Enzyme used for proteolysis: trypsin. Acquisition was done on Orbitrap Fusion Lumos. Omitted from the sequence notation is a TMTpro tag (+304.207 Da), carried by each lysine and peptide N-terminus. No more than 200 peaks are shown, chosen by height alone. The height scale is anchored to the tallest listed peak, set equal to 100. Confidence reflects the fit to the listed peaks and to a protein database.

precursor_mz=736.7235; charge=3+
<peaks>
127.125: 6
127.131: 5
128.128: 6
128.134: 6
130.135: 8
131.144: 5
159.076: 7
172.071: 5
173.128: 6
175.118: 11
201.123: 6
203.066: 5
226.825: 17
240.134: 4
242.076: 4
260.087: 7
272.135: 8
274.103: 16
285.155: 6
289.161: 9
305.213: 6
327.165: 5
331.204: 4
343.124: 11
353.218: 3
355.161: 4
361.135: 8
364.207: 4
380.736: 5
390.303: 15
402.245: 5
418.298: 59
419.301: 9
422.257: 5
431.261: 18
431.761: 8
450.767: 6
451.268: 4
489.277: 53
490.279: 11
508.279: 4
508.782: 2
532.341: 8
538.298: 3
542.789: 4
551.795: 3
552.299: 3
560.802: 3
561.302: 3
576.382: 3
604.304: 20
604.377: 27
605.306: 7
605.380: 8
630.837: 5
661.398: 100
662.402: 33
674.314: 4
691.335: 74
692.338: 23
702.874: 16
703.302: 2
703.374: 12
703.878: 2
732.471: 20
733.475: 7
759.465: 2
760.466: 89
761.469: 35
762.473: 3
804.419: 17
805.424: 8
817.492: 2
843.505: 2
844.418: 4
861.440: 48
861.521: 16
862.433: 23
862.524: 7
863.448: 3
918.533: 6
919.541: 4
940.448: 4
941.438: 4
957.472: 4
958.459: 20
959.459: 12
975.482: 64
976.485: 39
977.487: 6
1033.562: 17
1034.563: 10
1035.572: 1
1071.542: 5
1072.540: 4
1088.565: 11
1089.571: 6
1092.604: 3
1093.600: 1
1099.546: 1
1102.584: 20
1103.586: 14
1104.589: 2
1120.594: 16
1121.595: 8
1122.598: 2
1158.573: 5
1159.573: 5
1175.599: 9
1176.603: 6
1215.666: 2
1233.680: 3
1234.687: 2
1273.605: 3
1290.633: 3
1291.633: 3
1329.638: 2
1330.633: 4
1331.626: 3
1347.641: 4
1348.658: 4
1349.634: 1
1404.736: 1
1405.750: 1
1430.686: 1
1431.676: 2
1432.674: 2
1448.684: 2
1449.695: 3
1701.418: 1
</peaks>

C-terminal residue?
Arginine (R).

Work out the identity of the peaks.
175.118 is y1 | 289.161 is y2 | 402.245 is y3 | 489.277 is y4 | 604.304 is y5 | 691.335 is y6 | 804.419 is y7 | 861.440 is y8 | 975.482 is y9 | 1088.565 is y10 | 1175.599 is y11 | 1290.633 is y12 | 1347.641 is y13 | 1448.684 is y14 | 418.298 is b1 | 604.377 is b2 | 661.398 is b3 | 760.466 is b4 | 861.521 is b5 | 918.533 is b6 | 1033.562 is b7 | 1120.594 is b8 | 1233.680 is b9 | 1404.736 is b11 | 272.135 is y2-NH3 | 674.314 is y6-NH3 | 844.418 is y8-NH3 | 957.472 is y9-H2O | 958.459 is y9-NH3 | 1071.542 is y10-NH3 | 1158.573 is y11-NH3 | 1273.605 is y12-NH3 | 1329.638 is y13-H2O | 1430.686 is y14-H2O | 1431.676 is y14-NH3 | 843.505 is b5-H2O | 1102.584 is b8-H2O | 1215.666 is b9-H2O | 390.303 is a1 | 576.382 is a2 | 732.471 is a4 | 1092.604 is a8 | 159.076 is int. TG | 172.071 is int. NG | 173.128 is int. VT-CO | 201.123 is int. VT | 203.066 is int. DS | 242.076 is int. GDS-H2O | 260.087 is int. GDS | 274.103 is int. TGD | 285.155 is int. LNG | 361.135 is int. TGDS | 305.213 is intact tag | 127.125 is reporter ion | 127.131 is reporter ion | 128.128 is reporter ion | 128.134 is reporter ion | 130.135 is reporter ion | 131.144 is reporter ion | 419.301 is b1 13C | 490.279 is y4 13C | 605.306 is y5 13C | 605.380 is b2 13C | 662.402 is b3 13C | 692.338 is y6 13C | 733.475 is a4 13C | 761.469 is b4 13C | 762.473 is b4 13C2 | 805.424 is y7 13C | 862.524 is b5 13C | 919.541 is b6 13C | 959.459 is y9-NH3 13C | 976.485 is y9 13C | 977.487 is y9 13C2 | 1034.563 is b7 13C | 1035.572 is b7 13C2 | 1072.540 is y10-NH3 13C | 1089.571 is y10 13C | 1093.600 is a8 13C | 1103.586 is b8-H2O 13C | 1104.589 is b8-H2O 13C2 | 1121.595 is b8 13C | 1122.598 is b8 13C2 | 1159.573 is y11-NH3 13C | 1176.603 is y11 13C | 1234.687 is b9 13C | 1291.633 is y12 13C | 1405.750 is b11 13C | 1432.674 is y14-NH3 13C | 1449.695 is y14 13C

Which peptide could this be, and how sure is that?
IWGVTGDSLNGLSDSLNR
Certainty: 99%

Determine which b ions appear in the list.
b1, b2, b3, b4, b5, b6, b7, b8, b9 and b11.

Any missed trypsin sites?
No, none.

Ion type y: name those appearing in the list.
y1, y2, y3, y4, y5, y6, y7, y8, y9, y10, y11, y12, y13 and y14.